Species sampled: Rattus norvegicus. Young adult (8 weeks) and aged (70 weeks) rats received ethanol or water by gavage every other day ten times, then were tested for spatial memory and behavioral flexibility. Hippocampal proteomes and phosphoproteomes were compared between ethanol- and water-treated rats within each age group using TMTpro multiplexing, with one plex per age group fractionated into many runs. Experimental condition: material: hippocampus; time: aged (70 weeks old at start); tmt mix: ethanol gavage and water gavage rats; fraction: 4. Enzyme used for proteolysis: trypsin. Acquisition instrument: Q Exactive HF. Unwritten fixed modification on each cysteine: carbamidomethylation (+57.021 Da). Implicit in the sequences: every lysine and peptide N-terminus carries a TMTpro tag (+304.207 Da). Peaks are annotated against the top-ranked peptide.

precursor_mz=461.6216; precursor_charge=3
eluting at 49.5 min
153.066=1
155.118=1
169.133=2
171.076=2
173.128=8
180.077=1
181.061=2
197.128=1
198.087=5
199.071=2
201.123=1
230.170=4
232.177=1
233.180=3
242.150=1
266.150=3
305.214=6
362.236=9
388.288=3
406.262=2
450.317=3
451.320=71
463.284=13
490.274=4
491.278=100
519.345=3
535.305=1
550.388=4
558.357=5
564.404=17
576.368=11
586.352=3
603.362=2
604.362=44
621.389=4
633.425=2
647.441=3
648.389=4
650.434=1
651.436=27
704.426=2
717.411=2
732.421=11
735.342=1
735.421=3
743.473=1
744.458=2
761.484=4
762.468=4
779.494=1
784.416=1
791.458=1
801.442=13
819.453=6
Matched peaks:
173.128  int(SL-CO)
201.123  int(SL)
242.150  int(IQ)
305.214  intact tag
362.236  b1
451.320  y1
463.284  a2
491.278  b2
564.404  y2
576.368  a3
586.352  b3-H2O
604.362  b3
633.425  y3-H2O
651.436  y3
704.426  a4
732.421  b4
761.484  y4-H2O
762.468  y4-NH3
779.494  y4
791.458  a5
801.442  b5-H2O
819.453  b5
Peptide: GEIQSLK
Confidence in the match: 99%
Competing matches: none close
PTMs: only the fixed ones | Formula: C49[13C]14H109N11[15N]4O18 | Monoisotopic mass: 1381.8426 Da | Explained intensity: 82% | Backbone bonds with an ion: 6 of 6 | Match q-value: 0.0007 | Source protein: Unconventional myosin-Va (Myo5a, Q9QYF3) | Protein's organism: Rattus norvegicus | Neutral mass: 1381.843 Da | Residues whose order the peaks leave open: none